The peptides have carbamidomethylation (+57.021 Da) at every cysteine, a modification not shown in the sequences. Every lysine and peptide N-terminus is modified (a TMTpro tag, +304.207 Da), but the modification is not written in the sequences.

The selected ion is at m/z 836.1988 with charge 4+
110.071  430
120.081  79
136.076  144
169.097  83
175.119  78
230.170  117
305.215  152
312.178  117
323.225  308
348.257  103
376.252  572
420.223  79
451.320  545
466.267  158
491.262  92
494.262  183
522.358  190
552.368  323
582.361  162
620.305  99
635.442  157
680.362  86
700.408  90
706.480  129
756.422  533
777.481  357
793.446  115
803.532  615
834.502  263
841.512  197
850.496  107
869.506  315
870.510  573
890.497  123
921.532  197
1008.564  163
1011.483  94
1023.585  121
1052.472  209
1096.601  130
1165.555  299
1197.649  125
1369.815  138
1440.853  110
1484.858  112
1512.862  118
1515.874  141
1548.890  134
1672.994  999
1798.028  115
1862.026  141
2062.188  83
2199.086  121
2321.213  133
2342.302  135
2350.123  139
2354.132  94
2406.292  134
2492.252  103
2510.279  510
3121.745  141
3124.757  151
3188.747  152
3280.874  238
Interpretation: APPEGLPGPPAAESGESALLTSSSGPQTK
Conf.: very likely, 90%
Lower-ranked matches: none
Theoretical neutral mass: 3340.7648 Da
Error: +0.4 ppm
Matched intensity: 32%
Bond coverage: 10 of 28
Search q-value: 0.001
Labelled peaks:
| m/z | ion |
|---|---|
| 305.215 | intact tag |
| 348.257 | a1 |
| 376.252 | b1 |
| 420.223 | internal-PGPPA |
| 451.320 | y1 |
| 491.262 | internal-PGPPAA |
| 494.262 | internal-PPEGL |
| 552.368 | y2 |
| 756.422 | b5 |
| 777.481 | y4 |
| 834.502 | y5 |
| 841.512 | a6 |
| 869.506 | b6 |
| 921.532 | y6 |
| 1008.564 | y7 |
| 1023.585 | b8 |

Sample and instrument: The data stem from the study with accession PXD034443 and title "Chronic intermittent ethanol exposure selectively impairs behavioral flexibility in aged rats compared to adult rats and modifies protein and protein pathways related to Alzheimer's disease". Organism(s): Rattus norvegicus. Conditions of this sample: material: hippocampus; time: aged (70 weeks old at start); tmt mix: ethanol gavage and water gavage rats; fraction: 20. The protease here was trypsin. Source instrument: Q Exactive HF.